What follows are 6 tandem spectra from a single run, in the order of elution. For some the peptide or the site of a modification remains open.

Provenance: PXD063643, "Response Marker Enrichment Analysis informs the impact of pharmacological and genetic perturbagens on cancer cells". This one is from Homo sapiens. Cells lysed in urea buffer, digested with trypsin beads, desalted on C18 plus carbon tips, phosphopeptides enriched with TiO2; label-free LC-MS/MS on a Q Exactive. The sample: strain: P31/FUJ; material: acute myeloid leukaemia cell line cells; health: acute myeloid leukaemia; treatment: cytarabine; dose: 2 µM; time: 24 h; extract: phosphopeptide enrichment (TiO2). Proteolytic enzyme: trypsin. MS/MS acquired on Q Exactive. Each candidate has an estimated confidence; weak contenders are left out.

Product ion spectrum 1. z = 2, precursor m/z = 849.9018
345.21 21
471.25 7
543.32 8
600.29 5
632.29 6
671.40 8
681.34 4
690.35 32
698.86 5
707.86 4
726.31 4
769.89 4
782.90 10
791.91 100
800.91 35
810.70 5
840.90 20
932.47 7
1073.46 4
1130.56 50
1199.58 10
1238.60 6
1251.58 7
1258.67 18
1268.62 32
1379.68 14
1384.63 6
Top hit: KSVSS[Phospho]PTSSNTPTPTK (75%) / KS[Phospho]VSSPTSSNTPTPTK (5%) / KSVS[Phospho]SPTSSNTPTPTK (5%)
Fragment assignments under the best match: y3 345.21 | y5 543.32 | y9 932.47 | y11 1130.56 | y12-H3PO4 1199.58 | y12-H3PO4^2 600.29 | b5-H3PO4 471.25 | p-H3PO4^2 800.91 | p-H2O^2 840.90

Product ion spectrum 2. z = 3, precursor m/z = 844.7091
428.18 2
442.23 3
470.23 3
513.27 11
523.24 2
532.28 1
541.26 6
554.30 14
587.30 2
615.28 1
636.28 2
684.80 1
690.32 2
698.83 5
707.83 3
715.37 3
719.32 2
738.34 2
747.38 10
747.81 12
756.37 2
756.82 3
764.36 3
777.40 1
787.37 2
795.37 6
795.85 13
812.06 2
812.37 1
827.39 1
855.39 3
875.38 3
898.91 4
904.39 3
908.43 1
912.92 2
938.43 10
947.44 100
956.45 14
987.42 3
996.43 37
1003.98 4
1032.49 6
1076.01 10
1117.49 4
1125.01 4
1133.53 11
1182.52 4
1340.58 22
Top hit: APDSGLPSGGGGRPGC[Carbamidomethyl]AYPGS[Phospho]PGPGAR (90%)
Fragment assignments: y6 554.30 | y9 875.38 | y19^2 904.39 | y21^2 996.43 | y24^2 1125.01 | y25^2 1182.52 | b5 428.18 | b6 541.26 | y9-H3PO4 777.40 | y19-H3PO4^2 855.39 | y20-H3PO4^2 898.91 | y21-H3PO4^2 947.44 | y21-H2O^2 987.42 | y22-H3PO4^2 1003.98 | y23-H3PO4^2 1032.49 | y24-H3PO4^2 1076.01 | y25-H3PO4^2 1133.53 | b6-H2O 523.24 | b9-H2O 764.36 | a6 513.27 | p-H3PO4^3 812.06 | internal-PDSGL 470.23

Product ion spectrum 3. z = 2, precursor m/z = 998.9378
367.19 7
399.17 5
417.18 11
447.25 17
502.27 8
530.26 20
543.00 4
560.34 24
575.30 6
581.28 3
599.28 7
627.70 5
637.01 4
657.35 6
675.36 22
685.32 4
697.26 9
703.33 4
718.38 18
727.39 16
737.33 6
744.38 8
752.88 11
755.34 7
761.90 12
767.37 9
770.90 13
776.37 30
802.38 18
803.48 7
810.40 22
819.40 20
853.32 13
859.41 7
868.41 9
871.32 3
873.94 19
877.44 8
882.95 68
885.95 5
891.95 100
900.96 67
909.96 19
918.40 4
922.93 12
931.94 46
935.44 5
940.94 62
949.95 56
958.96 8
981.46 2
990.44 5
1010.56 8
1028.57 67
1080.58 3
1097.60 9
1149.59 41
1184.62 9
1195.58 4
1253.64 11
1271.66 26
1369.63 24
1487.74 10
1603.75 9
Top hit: YPSS[Phospho]ISSS[Phospho]PQKDLTQAK (85%) / YPS[Phospho]SISSS[Phospho]PQKDLTQAK (10%)
Fragment assignments under the best match: y4 447.25 | y5 560.34 | y6 675.36 | y9 1028.57 | y10 1195.58 | y12 1369.63 | y12^2 685.32 | y6-H2O 657.35 | y9-H2O 1010.56 | y10-H3PO4 1097.60 | y11-H3PO4 1184.62 | y12-H3PO4 1271.66 | y14-H3PO4^2 776.37 | b4-H3PO4 417.18 | b5-H3PO4 530.26 | b6-H2O 697.26 | b8-H3PO4 871.32 | p-H3PO4^2 949.95

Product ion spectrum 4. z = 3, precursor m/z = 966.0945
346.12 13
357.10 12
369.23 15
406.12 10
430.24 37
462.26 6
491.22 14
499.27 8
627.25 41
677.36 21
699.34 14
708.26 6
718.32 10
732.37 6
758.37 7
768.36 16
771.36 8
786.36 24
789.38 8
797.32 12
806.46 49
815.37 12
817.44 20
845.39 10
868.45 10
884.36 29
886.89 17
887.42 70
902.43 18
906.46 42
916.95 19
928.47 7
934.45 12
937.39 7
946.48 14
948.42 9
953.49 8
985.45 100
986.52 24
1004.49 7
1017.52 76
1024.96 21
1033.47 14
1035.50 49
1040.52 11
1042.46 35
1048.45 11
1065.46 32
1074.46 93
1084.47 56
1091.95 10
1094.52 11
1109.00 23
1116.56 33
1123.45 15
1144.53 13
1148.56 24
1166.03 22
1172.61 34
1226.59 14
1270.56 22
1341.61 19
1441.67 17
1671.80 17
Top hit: GTTATSAQANST[Phospho]PTSVASVVTSAES[Phospho]PASR (35%) / GTTATSAQANS[Phospho]TPTSVASVVTSAES[Phospho]PASR (20%) / GTTATSAQANSTPTS[Phospho]VASVVTSAES[Phospho]PASR (10%) / GTTATSAQANSTPT[Phospho]SVASVVTSAES[Phospho]PASR (5%)
Fragment assignments under the best match: y4 430.24 | y7 797.32 | y8 884.36 | y10 1084.47 | y12 1270.56 | y13 1341.61 | b9 789.38 | y5-H3PO4 499.27 | y7-H3PO4 699.34 | y9-H3PO4 887.42 | y12-H3PO4 1172.61 | b9-H2O 771.36

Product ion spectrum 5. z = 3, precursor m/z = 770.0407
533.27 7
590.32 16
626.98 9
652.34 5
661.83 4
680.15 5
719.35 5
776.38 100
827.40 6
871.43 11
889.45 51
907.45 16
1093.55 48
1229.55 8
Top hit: DLQSS[Phospho]PPSLPLGFLGEGDAVTK (60%) / DLQS[Phospho]SPPSLPLGFLGEGDAVTK (15%) / DLQSSPPS[Phospho]LPLGFLGEGDAVTK (15%)
Fragment assignments under the best match: y6 590.32 | y7 719.35 | y8 776.38 | y9 889.45 | y11 1093.55 | y13^2 652.34 | b9-H3PO4 907.45

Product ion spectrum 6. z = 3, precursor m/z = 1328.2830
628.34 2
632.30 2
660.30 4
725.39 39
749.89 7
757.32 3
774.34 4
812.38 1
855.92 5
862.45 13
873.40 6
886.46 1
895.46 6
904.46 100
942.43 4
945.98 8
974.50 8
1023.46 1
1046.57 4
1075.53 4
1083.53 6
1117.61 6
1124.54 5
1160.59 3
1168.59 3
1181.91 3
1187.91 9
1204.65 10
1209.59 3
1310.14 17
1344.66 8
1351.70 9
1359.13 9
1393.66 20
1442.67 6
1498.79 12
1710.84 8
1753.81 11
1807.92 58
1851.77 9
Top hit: LLPNGDYLNVS[Phospho]PSDAVTTGT[Phospho]PPDFFSAALHPGGEPLR (80%)
Fragment assignments: y6 628.34 | y7 725.39 | y8 862.45 | y10 1046.57 | y11 1117.61 | y12 1204.65 | y13 1351.70 | y14 1498.79 | y14^2 749.89 | y16 1710.84 | y16^2 855.92 | y17 1807.92 | y17^2 904.46 | y19^2 1023.46 | y21^2 1124.54 | y23^2 1209.59 | y26^2 1359.13 | b8 886.46 | y17-H2O^2 895.46 | y18-H3PO4^2 945.98 | y19-H3PO4^2 974.50 | y21-H3PO4^2 1075.53 | y23-H3PO4^2 1160.59 | y26-H3PO4^2 1310.14 | y27-H3PO4^2 1393.66 | b11-H3PO4 1168.59 | internal-PNGDYL 660.30